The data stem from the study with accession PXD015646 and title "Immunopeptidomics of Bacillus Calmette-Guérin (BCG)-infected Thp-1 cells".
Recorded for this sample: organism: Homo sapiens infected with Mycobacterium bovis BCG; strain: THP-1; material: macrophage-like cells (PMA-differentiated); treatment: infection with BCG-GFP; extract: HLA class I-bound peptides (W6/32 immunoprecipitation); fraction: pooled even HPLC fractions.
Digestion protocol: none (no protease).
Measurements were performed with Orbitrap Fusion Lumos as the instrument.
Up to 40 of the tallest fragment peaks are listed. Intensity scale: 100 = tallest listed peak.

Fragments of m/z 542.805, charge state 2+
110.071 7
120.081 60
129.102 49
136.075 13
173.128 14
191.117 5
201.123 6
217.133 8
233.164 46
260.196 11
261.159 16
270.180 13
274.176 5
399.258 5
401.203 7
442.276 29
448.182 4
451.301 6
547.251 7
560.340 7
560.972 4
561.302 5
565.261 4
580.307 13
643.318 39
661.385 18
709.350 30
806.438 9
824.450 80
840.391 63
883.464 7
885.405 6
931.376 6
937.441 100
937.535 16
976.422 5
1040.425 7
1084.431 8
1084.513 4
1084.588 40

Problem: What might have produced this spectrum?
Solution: FLYTNSVKL [99%]

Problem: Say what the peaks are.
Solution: 120.081 -> imm F; 136.075 -> imm Y; 233.164 -> a2; 260.196 -> y2; 261.159 -> b2; 560.340 -> y5; 661.385 -> y6; 806.438 -> y7-H2O; 824.450 -> y7; 937.535 -> y8

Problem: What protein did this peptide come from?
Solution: BTB/POZ domain-containing protein 19 (BTBD19, C9JJ37, Homo sapiens), residues 88 to 96.